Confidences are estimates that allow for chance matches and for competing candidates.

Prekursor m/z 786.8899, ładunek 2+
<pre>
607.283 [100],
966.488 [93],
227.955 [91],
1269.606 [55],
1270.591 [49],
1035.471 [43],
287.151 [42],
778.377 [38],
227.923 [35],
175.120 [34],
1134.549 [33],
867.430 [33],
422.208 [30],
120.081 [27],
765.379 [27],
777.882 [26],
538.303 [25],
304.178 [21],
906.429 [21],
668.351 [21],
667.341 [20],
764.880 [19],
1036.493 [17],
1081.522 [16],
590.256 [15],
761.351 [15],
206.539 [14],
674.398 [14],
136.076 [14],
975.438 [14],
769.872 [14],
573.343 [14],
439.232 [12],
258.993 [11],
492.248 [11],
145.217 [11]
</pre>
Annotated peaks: 607.283 is b5, 966.488 is y8, 1269.606 is y11, 1035.471 is b9, 287.151 is b2-NH3, 778.377 is parent-NH3 2+, 175.120 is y1, 1134.549 is b10, 867.430 is y7, 422.208 is y3-NH3, 120.081 is F immonium, 777.882 is parent-H2O 2+, 538.303 is y4, 304.178 is b2, 906.429 is b8, 667.341 is y5, 1081.522 is y9, 590.256 is b5-NH3, 136.076 is Y immonium, 439.232 is y3, 492.248 is b4
Best match: FRSTDVAEEVYTR (confidence 0.99)
PTMs: none
Theoretical neutral mass: 1571.7580 Da
Precursor error: +4.6 ppm
Explained intensity: 66%
Measured neutral mass: 1571.765 Da

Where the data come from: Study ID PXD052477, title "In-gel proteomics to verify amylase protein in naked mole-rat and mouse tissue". Species listed for the study: Mus musculus and Heterocephalus glaber. The study asks how naked mole-rat hearts handle glycogen under anoxia and whether amylase protein is present in naked mole-rat and mouse organs. Heart, liver and brain homogenates from both species were separated by SDS-PAGE, and bands in the expected amylase size ranges were excised and analysed by proteomics to verify amylase. The sample: extract: in-gel tryptic digest. The proteins had been digested by trypsin. Spectra were recorded on Orbitrap Exploris 480 using HCD fragmentation.